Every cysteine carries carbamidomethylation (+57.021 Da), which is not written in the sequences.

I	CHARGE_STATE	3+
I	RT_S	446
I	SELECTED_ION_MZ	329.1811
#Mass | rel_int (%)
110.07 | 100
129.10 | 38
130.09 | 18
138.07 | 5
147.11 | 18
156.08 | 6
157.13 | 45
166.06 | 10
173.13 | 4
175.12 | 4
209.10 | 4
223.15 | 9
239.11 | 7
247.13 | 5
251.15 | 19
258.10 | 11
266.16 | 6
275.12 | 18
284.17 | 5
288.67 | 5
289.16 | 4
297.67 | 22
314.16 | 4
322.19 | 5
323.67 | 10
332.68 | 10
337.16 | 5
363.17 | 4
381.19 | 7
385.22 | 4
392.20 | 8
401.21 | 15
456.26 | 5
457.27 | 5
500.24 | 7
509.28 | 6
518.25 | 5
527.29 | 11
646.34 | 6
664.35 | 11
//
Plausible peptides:
1) AIHHAATHK | confident
Modifications: none
Chemical formula: C43H68N16O11
Organism: Homo sapiens
Precursor neutral mass: 984.521 Da
Explained peaks: 110.07 Imm-H, 129.10 y1-H2O, 130.09 y1-NH3, 147.11 y1, 157.13 a2, 209.10 int(HA), 223.15 int(IH-CO), 239.11 int(TH), 247.13 int(HH-CO), 251.15 int(IH), 266.16 y2-H2O, 275.12 int(HH), 284.17 y2, 322.19 b3, 323.67 y6-H2O^2+, 332.68 y6^2+, 381.19 int(HAAT), 385.22 y3, 392.20 y7-H2O^2+, 401.21 y7^2+, 456.26 y4, 509.28 y5-H2O, 527.29 y5, 646.34 y6-H2O, 664.35 y6

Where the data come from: Sample organism: Homo sapiens. The proteins were cleaved with trypsin. Precursor fragmentation: HCD.